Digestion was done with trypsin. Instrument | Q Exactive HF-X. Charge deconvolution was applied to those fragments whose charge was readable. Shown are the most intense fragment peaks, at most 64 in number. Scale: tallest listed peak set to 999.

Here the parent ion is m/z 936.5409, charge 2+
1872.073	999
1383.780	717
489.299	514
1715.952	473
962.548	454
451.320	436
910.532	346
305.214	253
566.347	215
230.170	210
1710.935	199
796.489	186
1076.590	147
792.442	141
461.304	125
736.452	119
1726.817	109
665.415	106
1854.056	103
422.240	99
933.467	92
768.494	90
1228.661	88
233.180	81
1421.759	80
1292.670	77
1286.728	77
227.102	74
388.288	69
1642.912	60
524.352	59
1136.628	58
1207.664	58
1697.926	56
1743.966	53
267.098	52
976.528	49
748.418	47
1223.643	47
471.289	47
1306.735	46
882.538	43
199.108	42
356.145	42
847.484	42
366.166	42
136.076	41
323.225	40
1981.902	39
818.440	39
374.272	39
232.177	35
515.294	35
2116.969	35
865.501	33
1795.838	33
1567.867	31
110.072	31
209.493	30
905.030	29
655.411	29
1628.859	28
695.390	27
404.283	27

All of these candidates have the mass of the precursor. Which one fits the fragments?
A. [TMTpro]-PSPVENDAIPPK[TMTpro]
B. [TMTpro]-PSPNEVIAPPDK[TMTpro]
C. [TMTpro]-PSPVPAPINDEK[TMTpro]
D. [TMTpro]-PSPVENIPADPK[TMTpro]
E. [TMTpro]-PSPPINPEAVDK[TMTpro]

Chosen: E ([TMTpro]-PSPPINPEAVDK[TMTpro]). For the b and y ions, the match counts are 5 for A, 7 for B, 6 for C, 5 for D and 16 for E.

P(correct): 99%
Labelled peaks: 199.108 -> PE-28 internal | 227.102 -> PE internal | 305.214 -> cleaved tag | 374.272 -> a1 | 422.240 -> PPIN internal | 451.320 -> y1 | 461.304 -> a2 | 471.289 -> b2-18 | 489.299 -> b2 | 566.347 -> y2 | 665.415 -> y3 | 736.452 -> y4 | 768.494 -> a5 | 796.489 -> b5 | 847.484 -> y5-18 | 865.501 -> y5 | 882.538 -> a6 | 910.532 -> b6 | 962.548 -> y6 | 1076.590 -> y7 | 1136.628 -> b8 | 1207.664 -> b9 | 1286.728 -> y9 | 1306.735 -> b10 | 1383.780 -> y10 | 1421.759 -> b11 | 1872.073 -> precursor